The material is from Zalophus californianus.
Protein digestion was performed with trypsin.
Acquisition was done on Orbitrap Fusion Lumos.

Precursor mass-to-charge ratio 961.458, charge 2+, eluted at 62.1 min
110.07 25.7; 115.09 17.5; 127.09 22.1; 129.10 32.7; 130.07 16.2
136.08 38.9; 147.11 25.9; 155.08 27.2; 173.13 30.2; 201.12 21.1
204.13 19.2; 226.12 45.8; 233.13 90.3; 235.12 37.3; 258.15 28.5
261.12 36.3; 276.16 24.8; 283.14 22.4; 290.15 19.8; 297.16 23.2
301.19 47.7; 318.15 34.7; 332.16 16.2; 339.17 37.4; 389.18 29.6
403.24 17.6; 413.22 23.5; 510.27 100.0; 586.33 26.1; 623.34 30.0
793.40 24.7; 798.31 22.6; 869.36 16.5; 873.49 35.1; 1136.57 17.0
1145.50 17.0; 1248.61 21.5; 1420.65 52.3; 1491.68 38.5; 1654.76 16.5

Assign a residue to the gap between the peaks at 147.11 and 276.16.
The peaks are 129.05 apart, matching glutamate (E) with residue mass 129.04.

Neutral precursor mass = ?
The expression (m/z − 1.00728) × 2 evaluates to 1920.901 Da.

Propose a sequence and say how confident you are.
1) LGPYAGDMEDHLSFLEK, 99%

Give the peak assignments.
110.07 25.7 imm(H); 115.09 17.5 n/a; 127.09 22.1 n/a; 129.10 32.7 y1-H2O; 130.07 16.2 n/a
136.08 38.9 imm(Y); 147.11 25.9 y1; 155.08 27.2 n/a; 173.13 30.2 n/a; 201.12 21.1 n/a
204.13 19.2 n/a; 226.12 45.8 n/a; 233.13 90.3 n/a; 235.12 37.3 n/a; 258.15 28.5 y2-H2O
261.12 36.3 n/a; 276.16 24.8 y2; 283.14 22.4 n/a; 290.15 19.8 n/a; 297.16 23.2 n/a
301.19 47.7 n/a; 318.15 34.7 GPY internal; 332.16 16.2 PYA internal; 339.17 37.4 n/a; 389.18 29.6 GPYA internal
403.24 17.6 n/a; 413.22 23.5 b4-H2O; 510.27 100.0 n/a; 586.33 26.1 n/a; 623.34 30.0 y5
793.40 24.7 n/a; 798.31 22.6 n/a; 869.36 16.5 n/a; 873.49 35.1 y7; 1136.57 17.0 n/a
1145.50 17.0 n/a; 1248.61 21.5 y10; 1420.65 52.3 y12; 1491.68 38.5 y13; 1654.76 16.5 y14

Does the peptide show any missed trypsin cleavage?
Zero missed sites.

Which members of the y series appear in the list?
y1, y2, y5, y7, y10, y12, y13 and y14.

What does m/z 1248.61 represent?
You are looking at y10 at m/z 1248.61, which corresponds to the last 10 residues (MEDHLSFLEK), charge 1+.